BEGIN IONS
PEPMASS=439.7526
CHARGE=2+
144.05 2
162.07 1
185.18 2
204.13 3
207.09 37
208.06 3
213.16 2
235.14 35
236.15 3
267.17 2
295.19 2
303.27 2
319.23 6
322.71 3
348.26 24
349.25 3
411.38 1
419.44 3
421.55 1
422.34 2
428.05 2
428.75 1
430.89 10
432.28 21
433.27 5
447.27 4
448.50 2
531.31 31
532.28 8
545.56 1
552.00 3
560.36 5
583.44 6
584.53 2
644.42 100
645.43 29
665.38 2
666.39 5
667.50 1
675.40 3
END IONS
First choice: SFLVLDGK - 99%
Chemical formula: C41H67N9O12
Monoisotopic mass: 877.4909 Da
Precursor mass error: -0.3 ppm
Explained intensity: 85%
Cleavages seen: 5 of 7
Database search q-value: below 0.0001
Fragment assignments:
644.42 y6
207.09 a2
235.14 b2
531.31 y5
645.43 y6 iso1
348.26 b3
432.28 y4
430.89 precursor-H2O(2+)
532.28 y5 iso1
319.23 y3
433.27 y4 iso1
560.36 b5
447.27 b4
675.40 b6
322.71 y6(2+)
204.13 y2

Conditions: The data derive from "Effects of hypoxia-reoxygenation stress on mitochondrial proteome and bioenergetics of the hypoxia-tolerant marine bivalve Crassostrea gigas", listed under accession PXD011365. Organism(s): Magallana gigas. Sample details: material: gill mitochondria; extract: phosphoprotein-enriched mitochondrial proteins. Digestion enzyme: trypsin. Low-resolution MS/MS; allow 0.5 m/z on fragment masses.